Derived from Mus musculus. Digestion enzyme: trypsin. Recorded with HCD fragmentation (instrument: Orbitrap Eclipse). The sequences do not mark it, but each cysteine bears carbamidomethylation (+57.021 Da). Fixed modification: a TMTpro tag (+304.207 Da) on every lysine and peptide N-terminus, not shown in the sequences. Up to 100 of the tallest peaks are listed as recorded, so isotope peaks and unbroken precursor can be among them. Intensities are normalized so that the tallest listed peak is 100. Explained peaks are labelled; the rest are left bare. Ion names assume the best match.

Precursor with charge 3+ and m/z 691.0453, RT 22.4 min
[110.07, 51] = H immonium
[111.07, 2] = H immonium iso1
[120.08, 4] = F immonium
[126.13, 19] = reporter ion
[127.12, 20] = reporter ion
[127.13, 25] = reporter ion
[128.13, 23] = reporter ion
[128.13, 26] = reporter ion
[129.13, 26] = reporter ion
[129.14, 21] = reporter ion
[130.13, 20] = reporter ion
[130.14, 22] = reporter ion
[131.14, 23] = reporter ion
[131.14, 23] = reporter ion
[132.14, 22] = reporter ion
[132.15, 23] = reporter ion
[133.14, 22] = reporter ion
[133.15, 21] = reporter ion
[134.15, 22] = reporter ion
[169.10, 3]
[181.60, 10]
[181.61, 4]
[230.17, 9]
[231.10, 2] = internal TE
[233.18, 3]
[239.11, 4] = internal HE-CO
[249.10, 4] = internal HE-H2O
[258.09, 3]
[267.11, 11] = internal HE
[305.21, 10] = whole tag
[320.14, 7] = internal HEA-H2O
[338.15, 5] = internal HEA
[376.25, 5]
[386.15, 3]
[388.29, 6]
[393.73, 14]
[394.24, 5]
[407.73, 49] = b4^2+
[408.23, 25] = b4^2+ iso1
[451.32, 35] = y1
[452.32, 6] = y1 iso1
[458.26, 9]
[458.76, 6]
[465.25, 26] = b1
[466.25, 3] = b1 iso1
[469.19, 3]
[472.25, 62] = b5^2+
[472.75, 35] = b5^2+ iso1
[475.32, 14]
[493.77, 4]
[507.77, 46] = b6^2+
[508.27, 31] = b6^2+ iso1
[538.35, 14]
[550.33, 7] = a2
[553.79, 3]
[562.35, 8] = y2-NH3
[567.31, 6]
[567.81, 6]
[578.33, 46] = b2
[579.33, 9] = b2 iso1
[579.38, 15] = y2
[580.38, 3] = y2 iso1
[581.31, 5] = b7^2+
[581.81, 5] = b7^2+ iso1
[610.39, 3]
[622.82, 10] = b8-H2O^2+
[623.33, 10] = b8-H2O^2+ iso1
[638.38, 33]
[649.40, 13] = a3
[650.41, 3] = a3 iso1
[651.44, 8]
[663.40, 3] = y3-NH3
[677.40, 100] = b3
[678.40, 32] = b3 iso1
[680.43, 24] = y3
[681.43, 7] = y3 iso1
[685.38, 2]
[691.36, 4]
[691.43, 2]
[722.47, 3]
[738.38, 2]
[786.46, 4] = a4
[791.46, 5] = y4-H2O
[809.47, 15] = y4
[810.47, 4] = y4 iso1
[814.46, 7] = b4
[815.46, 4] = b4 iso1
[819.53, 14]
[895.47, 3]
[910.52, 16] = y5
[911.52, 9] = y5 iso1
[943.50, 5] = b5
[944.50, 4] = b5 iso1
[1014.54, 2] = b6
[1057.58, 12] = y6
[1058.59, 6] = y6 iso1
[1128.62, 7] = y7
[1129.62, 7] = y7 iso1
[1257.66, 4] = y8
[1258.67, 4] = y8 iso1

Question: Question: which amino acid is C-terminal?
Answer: It is lysine (K).

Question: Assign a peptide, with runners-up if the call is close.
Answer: CLVHEAFTETQK
Conf.: 0.99
Also possible: -